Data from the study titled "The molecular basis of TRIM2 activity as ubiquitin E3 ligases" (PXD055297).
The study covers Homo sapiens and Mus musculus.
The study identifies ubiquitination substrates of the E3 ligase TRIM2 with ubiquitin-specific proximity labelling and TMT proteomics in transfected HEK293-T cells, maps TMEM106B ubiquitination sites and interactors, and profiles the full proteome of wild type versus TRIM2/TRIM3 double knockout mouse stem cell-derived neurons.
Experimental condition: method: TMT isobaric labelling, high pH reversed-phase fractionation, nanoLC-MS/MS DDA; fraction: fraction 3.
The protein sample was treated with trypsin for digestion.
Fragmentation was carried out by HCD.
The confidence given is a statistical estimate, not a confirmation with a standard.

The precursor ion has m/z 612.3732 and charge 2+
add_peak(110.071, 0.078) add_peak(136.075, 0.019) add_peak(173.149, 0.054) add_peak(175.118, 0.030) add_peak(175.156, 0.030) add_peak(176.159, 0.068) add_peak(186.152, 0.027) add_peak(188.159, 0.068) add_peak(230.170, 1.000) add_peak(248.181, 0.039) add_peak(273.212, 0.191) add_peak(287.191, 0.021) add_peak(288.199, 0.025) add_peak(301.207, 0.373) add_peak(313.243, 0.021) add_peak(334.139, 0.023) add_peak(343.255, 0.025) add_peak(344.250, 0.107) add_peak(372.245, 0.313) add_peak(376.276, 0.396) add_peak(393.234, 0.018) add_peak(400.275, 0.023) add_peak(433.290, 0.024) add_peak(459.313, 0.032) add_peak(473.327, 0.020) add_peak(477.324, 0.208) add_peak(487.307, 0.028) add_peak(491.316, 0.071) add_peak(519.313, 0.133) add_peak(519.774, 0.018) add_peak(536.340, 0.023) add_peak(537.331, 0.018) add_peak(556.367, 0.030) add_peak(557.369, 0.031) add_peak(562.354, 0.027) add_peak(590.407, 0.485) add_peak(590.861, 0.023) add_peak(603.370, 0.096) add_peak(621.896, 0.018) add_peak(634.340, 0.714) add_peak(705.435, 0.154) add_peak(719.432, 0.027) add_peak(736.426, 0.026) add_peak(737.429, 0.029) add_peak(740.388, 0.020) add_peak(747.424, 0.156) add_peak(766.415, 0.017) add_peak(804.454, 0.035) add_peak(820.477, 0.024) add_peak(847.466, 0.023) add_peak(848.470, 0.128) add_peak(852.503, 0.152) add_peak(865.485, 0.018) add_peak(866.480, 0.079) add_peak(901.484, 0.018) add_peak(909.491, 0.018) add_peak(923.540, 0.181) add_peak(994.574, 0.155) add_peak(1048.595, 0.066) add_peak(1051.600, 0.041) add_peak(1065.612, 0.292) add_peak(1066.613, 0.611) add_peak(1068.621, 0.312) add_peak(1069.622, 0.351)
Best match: (+229.16)-AAFDLTK(+229.16) (0.99)
Modified residues: a TMT 6/10/11-plex tag on the N-terminus and a TMT 6/10/11-plex tag on K7
Molecular formula: C51[13C]8H96N10[15N]2O15
Theoretical neutral mass: 1222.7327 Da
Matched intensity: 63%
Backbone bonds with an ion: 6 of 6
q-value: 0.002
Cleavage: one end was not made by the enzyme
Stretches of unproven order: none
Identified fragments:
m/z 376.276: y1
m/z 477.324: y2
m/z 590.407: y3
m/z 705.435: y4
m/z 852.503: y5
m/z 923.540: y6
m/z 301.207: b1
m/z 372.245: b2
m/z 519.313: b3
m/z 634.340: b4
m/z 747.424: b5
m/z 848.470: b6
m/z 459.313: y2-H2O
m/z 273.212: a1
m/z 344.250: a2
m/z 491.316: a3
m/z 719.432: a5
m/z 820.477: a6
m/z 603.370: parent-H2O^2
m/z 334.139: internal AFD
m/z 230.170: intact tag